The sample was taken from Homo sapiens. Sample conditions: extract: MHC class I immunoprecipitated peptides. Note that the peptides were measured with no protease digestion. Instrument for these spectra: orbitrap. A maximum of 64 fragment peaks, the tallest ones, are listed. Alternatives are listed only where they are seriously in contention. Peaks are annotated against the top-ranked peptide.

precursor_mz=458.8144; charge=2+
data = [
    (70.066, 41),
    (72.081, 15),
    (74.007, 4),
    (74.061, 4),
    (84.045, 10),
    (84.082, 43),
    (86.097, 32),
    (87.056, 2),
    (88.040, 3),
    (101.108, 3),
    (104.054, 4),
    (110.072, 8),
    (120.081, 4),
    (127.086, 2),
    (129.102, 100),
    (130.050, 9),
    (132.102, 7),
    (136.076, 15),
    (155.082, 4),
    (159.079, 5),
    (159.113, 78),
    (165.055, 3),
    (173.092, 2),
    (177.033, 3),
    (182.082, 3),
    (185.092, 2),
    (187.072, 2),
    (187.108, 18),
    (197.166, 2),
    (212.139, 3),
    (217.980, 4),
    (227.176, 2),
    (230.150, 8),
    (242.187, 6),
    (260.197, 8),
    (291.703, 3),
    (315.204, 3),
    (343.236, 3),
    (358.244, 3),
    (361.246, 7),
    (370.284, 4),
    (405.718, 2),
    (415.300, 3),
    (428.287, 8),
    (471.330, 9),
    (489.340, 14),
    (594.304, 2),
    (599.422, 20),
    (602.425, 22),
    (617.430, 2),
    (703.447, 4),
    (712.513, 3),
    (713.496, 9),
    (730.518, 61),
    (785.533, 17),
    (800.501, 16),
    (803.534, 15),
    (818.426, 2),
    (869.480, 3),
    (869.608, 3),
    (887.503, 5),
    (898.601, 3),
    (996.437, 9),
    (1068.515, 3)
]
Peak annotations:
mz,ion
72.08,imm(V)
74.06,imm(T)
84.08,imm(K-NH3)
86.10,imm(L/I)
101.11,imm(K)
132.10,y1
159.11,a2
187.11,b2
212.14,int KT-H2O
230.15,int KT
242.19,y2-H2O
260.20,y2
315.20,b3
343.24,y3-H2O
358.24,int KTK
361.25,y3
370.28,int KIK
415.30,y7^2
428.29,b4
471.33,y4-H2O
489.34,y4
602.43,y5
712.51,y6-H2O
713.50,y6-NH3
730.52,y6
785.53,b7
ID: SVKIKTKL
Est. probability: 0.99
Modified residues: none | Elemental formula: C42H81N11O11 | Precursor error: +2.8 ppm | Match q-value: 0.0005 | Source protein: THO complex subunit 2 (THOC2, Q8NI27) | Residues: 148-155 | Organism: Homo sapiens | Observed mass: 915.614 Da | Residues whose order the peaks leave open: none